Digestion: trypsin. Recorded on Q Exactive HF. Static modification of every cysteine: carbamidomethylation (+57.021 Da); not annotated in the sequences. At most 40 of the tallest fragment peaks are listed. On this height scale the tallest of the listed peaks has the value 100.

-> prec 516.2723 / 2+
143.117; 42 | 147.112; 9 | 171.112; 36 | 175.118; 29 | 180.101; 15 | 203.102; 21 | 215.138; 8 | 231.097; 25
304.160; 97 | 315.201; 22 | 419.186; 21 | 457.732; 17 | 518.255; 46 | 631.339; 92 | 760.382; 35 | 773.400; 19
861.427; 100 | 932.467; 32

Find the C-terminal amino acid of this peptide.
Arginine, symbol R.

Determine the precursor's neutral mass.
Subtract 1.00728 from the m/z and multiply the result by 2: 1030.530 Da.

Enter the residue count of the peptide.
9 amino acid residues.

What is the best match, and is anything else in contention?
VATQ[Deamidated]LVDER
How sure: 99%
Other contenders: n/a

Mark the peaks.
a2 143.117 | b2 171.112 | y1 175.118 | internal-TQ[Deamidated]-28 203.102 | internal-TQ[Deamidated] 231.097 | y2 304.160 | y3 419.186 | y8-18^2 457.732 | y4 518.255 | y5 631.339 | y6 760.382 | y7 861.427 | y8 932.467

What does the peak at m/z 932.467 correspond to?
The identity of the m/z 932.467 peak is y8: the last 8 residues (ATQLVDER), charge 1+.

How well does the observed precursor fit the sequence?
Calculated m/z: 516.2720; error: +0.5 ppm.

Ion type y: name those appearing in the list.
y1, y2, y3, y4, y5, y6, y7 and y8.

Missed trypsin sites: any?
It has none.